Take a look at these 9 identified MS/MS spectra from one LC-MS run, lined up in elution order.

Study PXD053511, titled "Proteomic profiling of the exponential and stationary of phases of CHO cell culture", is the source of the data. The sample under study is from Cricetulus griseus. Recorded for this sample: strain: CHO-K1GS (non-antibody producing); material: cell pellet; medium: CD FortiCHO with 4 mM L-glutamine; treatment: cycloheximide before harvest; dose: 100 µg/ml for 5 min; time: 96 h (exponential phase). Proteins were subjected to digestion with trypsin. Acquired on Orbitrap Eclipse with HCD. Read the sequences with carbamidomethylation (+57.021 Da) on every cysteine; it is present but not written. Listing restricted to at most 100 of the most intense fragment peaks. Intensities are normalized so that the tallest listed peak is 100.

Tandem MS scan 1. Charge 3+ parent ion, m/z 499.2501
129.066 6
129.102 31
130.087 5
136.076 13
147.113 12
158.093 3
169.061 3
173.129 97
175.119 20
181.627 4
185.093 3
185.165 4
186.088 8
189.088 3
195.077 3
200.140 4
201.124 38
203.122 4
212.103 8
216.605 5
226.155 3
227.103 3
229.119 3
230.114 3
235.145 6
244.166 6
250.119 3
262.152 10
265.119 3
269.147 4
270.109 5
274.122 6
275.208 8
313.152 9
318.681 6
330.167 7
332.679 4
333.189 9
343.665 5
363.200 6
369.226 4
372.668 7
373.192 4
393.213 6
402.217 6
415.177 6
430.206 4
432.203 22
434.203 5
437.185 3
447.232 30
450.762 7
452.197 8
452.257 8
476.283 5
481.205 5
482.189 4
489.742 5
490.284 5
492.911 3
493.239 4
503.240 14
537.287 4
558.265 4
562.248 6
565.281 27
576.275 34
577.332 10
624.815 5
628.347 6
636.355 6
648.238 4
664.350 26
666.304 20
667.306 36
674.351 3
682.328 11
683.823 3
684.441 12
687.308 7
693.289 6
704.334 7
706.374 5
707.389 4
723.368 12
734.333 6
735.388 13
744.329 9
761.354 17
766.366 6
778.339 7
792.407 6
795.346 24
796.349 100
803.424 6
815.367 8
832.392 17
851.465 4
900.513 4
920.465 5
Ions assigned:
y1	175.119
y2	262.152
y3	333.189
y4	447.232
y5	576.275
y6	704.334
y7	761.354
y8	832.392
b3	452.197
b4	565.281
b5	664.350
b5^2+	332.679
b6	735.388
b7	792.407
b8	920.465
y1-NH3	158.093
y4-NH3	430.206
y5-H2O	558.265
y6-NH3	687.308
y6-H2O^2+	343.665
y7-NH3	744.329
y7-NH3^2+	372.668
y8-NH3	815.367
a4	537.287
a5	636.355
a6	707.389
int. CLV	373.192
int. YCL	437.185
imm Y	136.076
Interpretation: KYCLVAGQENASR (confidence 0.99)
Share of listed intensity explained: 30%; Order not fixed by the main ion series: K1-C3

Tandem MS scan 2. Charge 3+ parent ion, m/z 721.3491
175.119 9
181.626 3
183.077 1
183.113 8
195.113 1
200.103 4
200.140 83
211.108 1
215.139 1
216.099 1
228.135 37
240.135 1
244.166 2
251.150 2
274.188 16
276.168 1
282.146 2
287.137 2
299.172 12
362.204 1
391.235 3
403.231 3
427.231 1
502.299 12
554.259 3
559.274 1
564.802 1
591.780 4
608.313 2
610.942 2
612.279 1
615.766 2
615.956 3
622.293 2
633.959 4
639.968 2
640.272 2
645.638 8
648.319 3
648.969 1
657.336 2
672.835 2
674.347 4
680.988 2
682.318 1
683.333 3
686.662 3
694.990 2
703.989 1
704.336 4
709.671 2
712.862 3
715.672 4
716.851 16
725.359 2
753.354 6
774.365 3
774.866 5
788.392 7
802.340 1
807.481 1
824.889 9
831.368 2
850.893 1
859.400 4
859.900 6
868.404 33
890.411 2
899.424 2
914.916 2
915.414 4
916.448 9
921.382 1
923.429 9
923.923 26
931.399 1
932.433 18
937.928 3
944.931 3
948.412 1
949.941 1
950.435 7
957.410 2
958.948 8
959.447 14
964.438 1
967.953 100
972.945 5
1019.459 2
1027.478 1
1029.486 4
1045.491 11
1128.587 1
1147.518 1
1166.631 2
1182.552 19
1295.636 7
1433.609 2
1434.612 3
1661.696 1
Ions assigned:
y1	175.119
y2	274.188
y3	403.231
y4	502.299
y6	674.347
y7	788.392
y8	916.448
y9	1045.491
y10	1182.552
y10^2+	591.780
y11	1295.636
y11^2+	648.319
y12^2+	716.851
y13^2+	774.365
y14^2+	824.889
y15^2+	868.404
y16^2+	932.433
y17^2+	967.953
y17^3+	645.638
y18^3+	683.333
b2	228.135
b3	299.172
b4	427.231
b10^2+	559.274
b17^2+	944.931
y8-NH3	899.424
y9-H2O	1027.478
y15-H2O^2+	859.400
y15-NH3^2+	859.900
y16-H2O^2+	923.429
y16-NH3^2+	923.923
y17-H2O^2+	958.948
y17-NH3^2+	959.447
b2-NH3	211.108
b3-NH3	282.146
a2	200.140
precursor-NH3^3+	715.672
int. AQ	200.103
int. QS	216.099
int. HL	251.150
int. AQS	287.137
y13^2+ isotope	774.866
Interpretation: NIAQSTDHLHEQNGDVEVR (confidence 0.99)
Share of listed intensity explained: 80%; Order not fixed by the main ion series: G14-D15

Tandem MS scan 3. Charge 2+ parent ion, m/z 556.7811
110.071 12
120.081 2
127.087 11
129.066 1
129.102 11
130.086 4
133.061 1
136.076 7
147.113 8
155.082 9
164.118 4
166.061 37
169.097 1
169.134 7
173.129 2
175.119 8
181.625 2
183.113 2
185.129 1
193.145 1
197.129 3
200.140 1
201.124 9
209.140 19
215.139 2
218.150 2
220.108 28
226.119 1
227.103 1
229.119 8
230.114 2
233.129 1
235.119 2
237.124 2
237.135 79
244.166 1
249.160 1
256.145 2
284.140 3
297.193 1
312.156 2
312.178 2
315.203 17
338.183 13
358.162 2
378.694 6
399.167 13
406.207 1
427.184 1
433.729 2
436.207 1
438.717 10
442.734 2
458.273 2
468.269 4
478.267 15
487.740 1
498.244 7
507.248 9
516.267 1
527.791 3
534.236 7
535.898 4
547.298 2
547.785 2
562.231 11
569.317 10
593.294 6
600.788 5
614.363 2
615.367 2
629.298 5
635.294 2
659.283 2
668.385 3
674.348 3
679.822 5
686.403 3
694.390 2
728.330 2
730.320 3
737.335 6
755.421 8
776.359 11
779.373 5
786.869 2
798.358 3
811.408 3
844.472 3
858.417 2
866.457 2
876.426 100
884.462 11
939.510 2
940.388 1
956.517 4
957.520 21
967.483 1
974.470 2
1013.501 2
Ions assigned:
y1	147.113
y2	218.150
y3	315.203
y4	478.267
y5	593.294
y6	779.373
y7	876.426
y7^2+	438.717
y8^2+	507.248
b2	237.135
b5	635.294
b6	798.358
y1-H2O	129.102
y1-NH3	130.086
y2-H2O	200.140
y2-NH3	201.124
y3-H2O	297.193
y7-H2O	858.417
y8-H2O^2+	498.244
a2	209.140
int. PA	169.097
int. HP	235.119
int. PW-CO	256.145
int. PW	284.140
int. PWD	399.167
int. PWDY	562.231
int. PWDYP	659.283
int. PWDYPA	730.320
imm H	110.071
imm Y	136.076
Interpretation: VHPWDYPAK (confidence 0.99)
Share of listed intensity explained: 53%; Order not fixed by the main ion series: none

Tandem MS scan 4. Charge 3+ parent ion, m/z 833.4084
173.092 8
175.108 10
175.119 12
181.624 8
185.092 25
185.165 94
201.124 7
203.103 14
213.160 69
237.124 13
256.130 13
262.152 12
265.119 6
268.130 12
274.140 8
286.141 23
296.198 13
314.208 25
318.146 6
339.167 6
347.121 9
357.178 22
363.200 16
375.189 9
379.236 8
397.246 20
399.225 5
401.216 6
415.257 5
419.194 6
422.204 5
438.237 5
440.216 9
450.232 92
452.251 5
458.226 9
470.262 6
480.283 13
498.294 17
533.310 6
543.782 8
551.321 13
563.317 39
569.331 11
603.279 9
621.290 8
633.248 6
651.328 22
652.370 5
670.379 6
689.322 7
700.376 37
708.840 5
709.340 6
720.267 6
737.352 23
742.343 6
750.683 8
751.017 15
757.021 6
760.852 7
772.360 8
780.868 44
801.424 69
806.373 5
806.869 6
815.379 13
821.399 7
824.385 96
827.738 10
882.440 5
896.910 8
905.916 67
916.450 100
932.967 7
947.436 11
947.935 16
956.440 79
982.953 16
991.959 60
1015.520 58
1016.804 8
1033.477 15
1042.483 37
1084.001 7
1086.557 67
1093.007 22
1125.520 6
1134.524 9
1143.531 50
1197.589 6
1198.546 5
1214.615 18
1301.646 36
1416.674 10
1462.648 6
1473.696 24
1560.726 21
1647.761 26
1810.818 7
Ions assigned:
y1	175.119
y2	262.152
y3	363.200
y4	450.232
y5	563.317
y6	700.376
y7	801.424
y7^2+	401.216
y8	916.450
y9	1015.520
y10	1086.557
y10^2+	543.782
y11	1214.615
y12	1301.646
y12^2+	651.328
y13	1416.674
y13^2+	708.840
y14	1473.696
y14^2+	737.352
y15	1560.726
y15^2+	780.868
y16	1647.761
y16^2+	824.385
y17	1810.818
y17^2+	905.916
y18^2+	956.440
y19^2+	991.959
y20^2+	1042.483
y21^2+	1093.007
y22^2+	1143.531
b2	213.160
b3	314.208
b4	415.257
y11-NH3	1197.589
y15-NH3^2+	772.360
y16-H2O^2+	815.379
y17-H2O^2+	896.910
y18-H2O^2+	947.436
y18-NH3^2+	947.935
y19-H2O^2+	982.953
y20-H2O^2+	1033.477
y21-H2O^2+	1084.001
y22-H2O^2+	1134.524
b3-H2O	296.198
b4-H2O	397.246
b5-H2O	498.294
b6-H2O	569.331
b7-H2O	670.379
a2	185.165
precursor-NH3^3+	827.738
int. TA	173.092
int. TT-CO	175.108
int. TT-H2O	185.092
int. VT	201.124
int. TT	203.103
int. TY-CO	237.124
int. TTA-H2O	256.130
int. TY	265.119
int. TTA	274.140
int. AVD	286.141
int. SSGD	347.121
int. TTTA	375.189
y13^2+ isotope	709.340
Interpretation: LVTTTATYSSGDSQAVDTHISTSR (confidence 0.99)
Share of listed intensity explained: 86%; Order not fixed by the main ion series: L1-V2

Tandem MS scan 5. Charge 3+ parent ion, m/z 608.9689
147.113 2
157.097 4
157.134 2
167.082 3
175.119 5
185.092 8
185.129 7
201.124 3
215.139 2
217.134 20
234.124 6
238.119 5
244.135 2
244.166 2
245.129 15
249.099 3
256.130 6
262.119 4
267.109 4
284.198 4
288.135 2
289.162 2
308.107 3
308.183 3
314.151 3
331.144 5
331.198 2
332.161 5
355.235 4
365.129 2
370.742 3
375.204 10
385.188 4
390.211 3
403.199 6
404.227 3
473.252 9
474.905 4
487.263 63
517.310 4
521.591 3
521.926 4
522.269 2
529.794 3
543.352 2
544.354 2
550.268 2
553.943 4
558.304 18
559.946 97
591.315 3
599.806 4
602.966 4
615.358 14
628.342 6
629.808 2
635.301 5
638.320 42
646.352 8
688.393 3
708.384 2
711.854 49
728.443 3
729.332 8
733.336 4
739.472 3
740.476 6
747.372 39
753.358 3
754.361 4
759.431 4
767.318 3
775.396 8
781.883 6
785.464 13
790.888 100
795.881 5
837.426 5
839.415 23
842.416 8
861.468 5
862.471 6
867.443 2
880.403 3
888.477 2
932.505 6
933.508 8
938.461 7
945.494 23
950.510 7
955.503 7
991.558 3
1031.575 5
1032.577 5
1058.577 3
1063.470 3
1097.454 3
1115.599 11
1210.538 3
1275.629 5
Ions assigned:
y1	175.119
y3	289.162
y4	390.211
y5	487.263
y5^2+	244.135
y6	615.358
y6^2+	308.183
y7	728.443
y8	785.464
y9	945.494
y9^2+	473.252
y10	1058.577
y10^2+	529.794
y11	1115.599
y11^2+	558.304
y12	1275.629
y12^2+	638.320
y13^2+	711.854
y14^2+	747.372
y15^2+	790.888
y16^2+	839.415
y16^3+	559.946
b2	245.129
b3	332.161
b4	403.199
b5	550.268
b7	767.318
b8	880.403
b10	1097.454
b11	1210.538
y12-NH3^2+	629.808
y15-H2O^2+	781.883
b3-H2O	314.151
b4-H2O	385.188
a2	217.134
a4	375.204
a5	522.269
precursor-H2O^3+	602.966
int. PS-CO	157.097
int. PS-H2O	167.082
int. PS	185.092
int. PSA-H2O	238.119
int. PSA	256.130
int. FC	308.107
int. CGI	331.144
int. FCG	365.129
Interpretation: FPSAFCGICGLKPTGGR (confidence 0.99)
Share of listed intensity explained: 74%; Order not fixed by the main ion series: none
Likely co-fragmented peptide: IAVAILEETTR/2 at m/z 608.35, with b2 185.129, b3 284.198, b4 355.235, y5 635.301, y7 861.468, y8 932.505, y9 1031.575

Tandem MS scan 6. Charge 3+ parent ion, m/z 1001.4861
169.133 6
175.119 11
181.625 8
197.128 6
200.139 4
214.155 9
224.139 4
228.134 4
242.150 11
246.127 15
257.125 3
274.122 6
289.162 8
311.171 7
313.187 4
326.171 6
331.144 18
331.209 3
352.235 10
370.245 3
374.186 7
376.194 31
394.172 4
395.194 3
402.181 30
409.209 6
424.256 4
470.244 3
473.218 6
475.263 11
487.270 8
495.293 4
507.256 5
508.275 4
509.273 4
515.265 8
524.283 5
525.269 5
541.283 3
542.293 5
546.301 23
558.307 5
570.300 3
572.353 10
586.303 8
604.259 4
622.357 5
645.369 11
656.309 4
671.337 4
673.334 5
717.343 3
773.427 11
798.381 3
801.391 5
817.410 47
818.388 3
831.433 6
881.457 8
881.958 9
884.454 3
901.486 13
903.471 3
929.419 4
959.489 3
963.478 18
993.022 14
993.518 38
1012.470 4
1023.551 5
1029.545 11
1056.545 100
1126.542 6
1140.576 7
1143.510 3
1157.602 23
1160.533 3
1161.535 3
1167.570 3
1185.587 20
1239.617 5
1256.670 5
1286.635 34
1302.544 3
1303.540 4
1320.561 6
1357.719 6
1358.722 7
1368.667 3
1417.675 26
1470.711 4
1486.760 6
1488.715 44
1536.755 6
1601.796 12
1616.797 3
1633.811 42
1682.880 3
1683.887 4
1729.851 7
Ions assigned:
y1	175.119
y3	289.162
y4	376.194
y5	475.263
y6	546.301
y7	645.369
y8	773.427
y9	901.486
y10	1029.545
y11	1157.602
y12	1256.670
y13	1357.719
y14	1486.760
y16	1682.880
b2	228.134
b5	542.293
b6	673.334
b7	801.391
b10	1160.533
b11	1320.561
y9-NH3	884.454
y11-NH3	1140.576
y11-H2O^2+	570.300
b5-H2O	524.283
b5-NH3	525.269
b6-NH3	656.309
b10-NH3	1143.510
b11-H2O	1302.544
b11-NH3	1303.540
a2	200.139
int. PVE	326.171
b10 isotope	1161.535
y13 isotope	1358.722
y16 isotope	1683.887
Interpretation: QVNSLMQTEECPVETVQQQQVAVSGGR (confidence 0.99)
Share of listed intensity explained: 26%; Order not fixed by the main ion series: Q1-V2, N3-L5, T8-E10, P12-V13
Likely co-fragmented peptide: CIGAIAMTEPGAGSDLQGVR/2 at m/z 1001.99, with b2 274.122, b3 331.144, y3 331.209, b4 402.181, b5 515.265, y5 572.353, b6 586.303, b7 717.343, b8 818.388, y8 831.433, y10 959.489, y11 1056.545, y12 1185.587, y13 1286.635, y14 1417.675, y15 1488.715, y16 1601.796, y18 1729.851

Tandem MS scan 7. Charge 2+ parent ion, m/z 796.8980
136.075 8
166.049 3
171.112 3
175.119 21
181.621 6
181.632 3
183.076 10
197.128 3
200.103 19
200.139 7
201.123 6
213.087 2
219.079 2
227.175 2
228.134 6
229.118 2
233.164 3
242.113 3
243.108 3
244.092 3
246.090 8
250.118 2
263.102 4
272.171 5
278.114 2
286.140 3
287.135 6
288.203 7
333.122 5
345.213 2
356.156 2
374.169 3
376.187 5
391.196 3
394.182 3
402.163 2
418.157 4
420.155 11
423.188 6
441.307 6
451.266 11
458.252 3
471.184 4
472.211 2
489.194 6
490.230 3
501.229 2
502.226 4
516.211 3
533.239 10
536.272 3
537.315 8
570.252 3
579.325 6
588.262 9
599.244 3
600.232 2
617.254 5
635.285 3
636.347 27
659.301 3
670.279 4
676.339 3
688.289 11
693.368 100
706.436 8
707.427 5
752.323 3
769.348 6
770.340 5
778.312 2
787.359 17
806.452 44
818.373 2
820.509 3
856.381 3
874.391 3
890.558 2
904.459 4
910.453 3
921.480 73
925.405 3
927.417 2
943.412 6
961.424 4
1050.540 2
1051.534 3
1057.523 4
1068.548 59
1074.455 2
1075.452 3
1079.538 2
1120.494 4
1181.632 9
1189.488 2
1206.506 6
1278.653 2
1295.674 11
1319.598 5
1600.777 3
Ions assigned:
y1	175.119
y2	272.171
y3	458.252
y7	910.453
y8	1057.523
b4	423.188
b5	536.272
Interpretation: (-17.03)-QPVDIFLSHDWPR (confidence 0.90)
Share of listed intensity explained: 6%; Order not fixed by the main ion series: Q1-D4, L7-D10
Likely co-fragmented peptide: AQSSQDAVSSMNLFDLGGQYLR/3 at m/z 796.38, with b2 200.103, b3 287.135, y2 288.203, b4 374.169, y3 451.266, b5 502.226, y4 579.325, b6 617.254, y5 636.347, b7 688.289, y6 693.368, b8 787.359, y7 806.452, b9 874.391, y8 921.480, b10 961.424, y9 1068.548, y10 1181.632, b12 1206.506, y11 1295.674, b13 1319.598, y14 1600.777

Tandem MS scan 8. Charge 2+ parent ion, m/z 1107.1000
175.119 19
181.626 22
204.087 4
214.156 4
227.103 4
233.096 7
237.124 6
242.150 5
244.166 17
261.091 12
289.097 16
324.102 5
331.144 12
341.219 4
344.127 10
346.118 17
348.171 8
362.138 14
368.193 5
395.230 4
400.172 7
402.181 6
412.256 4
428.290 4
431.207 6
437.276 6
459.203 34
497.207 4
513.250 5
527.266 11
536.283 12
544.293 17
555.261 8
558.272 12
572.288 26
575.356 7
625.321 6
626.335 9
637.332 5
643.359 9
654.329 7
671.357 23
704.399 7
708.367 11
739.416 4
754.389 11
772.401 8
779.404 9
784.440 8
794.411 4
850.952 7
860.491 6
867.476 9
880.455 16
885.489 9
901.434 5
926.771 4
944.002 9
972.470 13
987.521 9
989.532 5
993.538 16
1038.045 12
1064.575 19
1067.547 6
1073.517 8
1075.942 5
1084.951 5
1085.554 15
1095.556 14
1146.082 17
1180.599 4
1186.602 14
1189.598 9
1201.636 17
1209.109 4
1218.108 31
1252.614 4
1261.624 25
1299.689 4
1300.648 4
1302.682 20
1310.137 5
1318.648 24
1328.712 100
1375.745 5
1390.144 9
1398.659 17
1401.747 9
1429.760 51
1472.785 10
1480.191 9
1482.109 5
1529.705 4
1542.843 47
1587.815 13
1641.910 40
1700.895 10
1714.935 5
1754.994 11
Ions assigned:
y2	244.166
y4	428.290
y5	575.356
y6	704.399
y8	860.491
y9	989.532
y12	1328.712
y13	1429.760
y14	1542.843
y15	1641.910
y16	1754.994
b3	331.144
b4	459.203
b5	572.288
b6	671.357
b7	784.440
b8	885.489
b5-NH3	555.261
b6-NH3	654.329
b8-H2O	867.476
a4	431.207
a5	544.293
a6	643.359
int. QIV	341.219
int. GCQ	346.118
int. CQI	402.181
int. PELEGV	625.321
Interpretation: LGCQIVLTPELEGVEFALPK (confidence 0.99)
Share of listed intensity explained: 41%; Order not fixed by the main ion series: L1-C3, P9-L11, G13-V14, A17-L18, P19-K20
Likely co-fragmented peptide: METYCNSGSTDTSSVIDAVTHALTAATPYTR/3 at m/z 1107.51, with y1 175.119, b2 261.091, b3 362.138, y4 536.283, y5 637.332, y6 708.367, y7 779.404, y8 880.455, y9 993.538, y10 1064.575, y11 1201.636, y12 1302.682, y13 1401.747, y14 1472.785, y15 1587.815, y16 1700.895

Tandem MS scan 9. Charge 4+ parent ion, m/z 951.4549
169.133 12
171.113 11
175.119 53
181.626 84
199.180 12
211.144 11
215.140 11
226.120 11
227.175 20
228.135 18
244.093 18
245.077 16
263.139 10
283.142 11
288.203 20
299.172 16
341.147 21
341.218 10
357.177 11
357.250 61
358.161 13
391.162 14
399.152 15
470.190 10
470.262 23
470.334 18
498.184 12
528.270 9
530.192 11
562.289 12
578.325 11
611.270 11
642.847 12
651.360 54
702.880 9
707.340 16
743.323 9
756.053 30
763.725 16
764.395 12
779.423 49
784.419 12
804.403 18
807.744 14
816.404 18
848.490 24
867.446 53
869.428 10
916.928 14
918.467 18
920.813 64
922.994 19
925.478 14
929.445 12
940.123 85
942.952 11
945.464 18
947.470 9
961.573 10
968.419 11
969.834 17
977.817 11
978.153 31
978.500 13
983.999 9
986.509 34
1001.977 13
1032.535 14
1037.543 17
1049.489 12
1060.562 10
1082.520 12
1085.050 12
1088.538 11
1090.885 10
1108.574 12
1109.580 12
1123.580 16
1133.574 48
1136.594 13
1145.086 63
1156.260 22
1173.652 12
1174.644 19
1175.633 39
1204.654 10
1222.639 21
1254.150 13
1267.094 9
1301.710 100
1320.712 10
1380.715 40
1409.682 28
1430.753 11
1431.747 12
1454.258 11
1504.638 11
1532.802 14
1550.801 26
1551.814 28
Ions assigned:
y1	175.119
y2	288.203
y7	816.404
y9	986.509
y10	1123.580
y10^2+	562.289
y11	1222.639
y16^2+	925.478
y18^2+	1032.535
y20^2+	1145.086
y20^3+	763.725
y23^3+	869.428
y25^2+	1409.682
y25^3+	940.123
y26^3+	977.817
b2	171.113
b7	743.323
b5-NH3	498.184
b6-NH3	611.270
b9-NH3	968.419
int. GIG	228.135
int. LDE	358.161
int. PDGE	399.152
int. PDGEM	530.192
y26^3+ isotope	978.153
Interpretation: GIDDNLDEIPDGEMPQVDHLVFMVHGIGPVCDLR (confidence 0.90)
Share of listed intensity explained: 27%; Order not fixed by the main ion series: G1-I2, D3-D7, P10-D11, G12-M14, P15-Q16, V17-D18, H19-M23, G26-I27, G28-D32
Likely co-fragmented peptide: IANLMHVPPSLFTEPNEISQYLPIK/3 at m/z 951.18, with b3 299.172, y3 357.250, y4 470.334, b7 779.423, y7 848.490, y8 961.573, b10 1060.562, b11 1173.652, y10 1204.654, y11 1301.710, b12 1320.712, y12 1430.753, b14 1550.801